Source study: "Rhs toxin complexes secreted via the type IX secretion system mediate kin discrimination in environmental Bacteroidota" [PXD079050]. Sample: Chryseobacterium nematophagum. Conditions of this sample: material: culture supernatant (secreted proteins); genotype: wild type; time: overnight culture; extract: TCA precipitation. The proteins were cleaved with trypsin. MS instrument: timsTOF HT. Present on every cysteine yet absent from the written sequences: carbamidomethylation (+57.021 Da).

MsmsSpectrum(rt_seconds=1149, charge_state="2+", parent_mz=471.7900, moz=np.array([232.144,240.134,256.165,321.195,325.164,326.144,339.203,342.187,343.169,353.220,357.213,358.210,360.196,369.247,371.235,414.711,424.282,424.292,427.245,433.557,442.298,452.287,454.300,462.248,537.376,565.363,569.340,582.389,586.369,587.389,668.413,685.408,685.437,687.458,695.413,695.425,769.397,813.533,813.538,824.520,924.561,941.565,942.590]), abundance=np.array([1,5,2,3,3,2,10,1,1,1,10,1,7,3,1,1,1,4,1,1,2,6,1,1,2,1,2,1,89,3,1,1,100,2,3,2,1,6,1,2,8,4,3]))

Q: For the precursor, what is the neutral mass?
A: 941.565 Da, the result of (m/z minus 1.00728) times 2.

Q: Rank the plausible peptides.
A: EKVIIQGR 99%

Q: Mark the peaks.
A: 232.144 (y2+); 360.196 (y3+); 586.369 (y5+); 685.437 (y6+); 813.533 (y7+); 357.213 (b3+); 342.187 (y3-H2O+); 343.169 (y3-NH3+); 569.340 (y5-NH3+); 668.413 (y6-NH3+); 240.134 (b2-H2O+); 339.203 (b3-H2O+); 452.287 (b4-H2O+)

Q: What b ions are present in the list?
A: b3.

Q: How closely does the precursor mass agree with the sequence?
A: Calculation gives m/z 471.7902, hence an error of -0.4 ppm.